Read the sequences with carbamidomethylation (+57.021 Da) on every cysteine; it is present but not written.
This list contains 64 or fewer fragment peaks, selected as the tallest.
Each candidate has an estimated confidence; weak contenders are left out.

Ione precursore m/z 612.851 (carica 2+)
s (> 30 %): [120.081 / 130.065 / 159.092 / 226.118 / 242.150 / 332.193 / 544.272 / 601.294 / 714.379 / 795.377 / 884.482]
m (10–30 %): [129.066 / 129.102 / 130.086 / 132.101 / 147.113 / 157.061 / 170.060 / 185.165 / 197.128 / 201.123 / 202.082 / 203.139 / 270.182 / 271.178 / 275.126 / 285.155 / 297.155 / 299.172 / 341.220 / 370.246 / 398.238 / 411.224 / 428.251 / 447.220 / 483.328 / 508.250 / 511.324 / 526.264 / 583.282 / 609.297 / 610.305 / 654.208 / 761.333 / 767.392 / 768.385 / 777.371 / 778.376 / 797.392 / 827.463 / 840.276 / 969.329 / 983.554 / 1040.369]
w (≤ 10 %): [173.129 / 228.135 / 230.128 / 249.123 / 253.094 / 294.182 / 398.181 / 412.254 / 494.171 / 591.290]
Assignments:
mz,ion
147.11,y1 +K
332.19,y4 +GAG
447.22,y5 +N(deam)
544.27,y6 +P
601.29,y7 +G
714.38,y8 +I
827.46,y9 +I
884.48,y10 +G
983.55,y11 +V
129.07,b2 +GA
242.15,b3 +I
341.22,b4 +V
398.24,b5 +G
511.32,b6 +I
129.10,y1-H2O
130.09,y1-NH3
370.25,a5
483.33,a6
270.18,int(IVG)
Top hit: GAIVGIIGPN(deam)GAGK
Probability correct: 0.99
Molecular formula: C54H93N15O17 | Calculated mass: 1223.6874 Da | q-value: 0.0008 | Organism: Escherichia coli | Order not shown by the fragments: G1-A2, G11-G13

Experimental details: The study covers Escherichia coli and Saccharomyces cerevisiae. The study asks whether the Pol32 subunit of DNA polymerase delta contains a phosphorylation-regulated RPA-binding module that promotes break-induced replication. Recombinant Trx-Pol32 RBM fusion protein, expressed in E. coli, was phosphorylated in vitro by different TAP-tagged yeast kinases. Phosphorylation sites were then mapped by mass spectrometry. Sample details: material: recombinant Trx-Pol32 RBM (aa 248-264) fusion protein expressed in E. coli; treatment: in vitro kinase reaction with TAP-tagged Cdc7. The protease here was trypsin. Spectra were recorded on Orbitrap Exploris 480 using HCD fragmentation.